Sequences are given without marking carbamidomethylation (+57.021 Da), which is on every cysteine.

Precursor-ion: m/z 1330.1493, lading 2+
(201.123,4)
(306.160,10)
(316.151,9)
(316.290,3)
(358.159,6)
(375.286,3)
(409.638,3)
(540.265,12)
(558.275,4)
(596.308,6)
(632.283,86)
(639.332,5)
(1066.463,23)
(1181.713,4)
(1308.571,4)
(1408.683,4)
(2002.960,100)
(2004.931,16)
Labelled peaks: 306.160 y2 +MR; 632.283 y5 +PND; 1066.463 y9; 2002.960 y18; 201.123 b2 +TV; 316.151 b3 +D; 558.275 b5 +LE; 540.265 b5-H2O; 639.332 b6-H2O; 358.159 int. DLE; 596.308 int. PANAEI
Top candidate: TVDLEVPANAEIVLEGYVDPNDMR (strong)
Precursor mass error: -0.2 ppm
Explained intensity: 88%
Cleavages seen: 7 of 23
Protein: Putative 3-octaprenyl-4-hydroxybenzoate carboxy-lyase (ubiD, A0A060HGZ2)
Neutral mass: 2658.284 Da
Order not shown by the fragments: T1-V2, L4-E5, P7-E15, G16-D19, P20-D22, M23-R24

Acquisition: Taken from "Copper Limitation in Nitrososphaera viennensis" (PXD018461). Derived from Nitrososphaera viennensis EN76. Cleavage enzyme: trypsin. Instrument: Q Exactive Plus. The peak lists were processed by MaxQuant, which moves fragments of known charge to their 1+ m/z.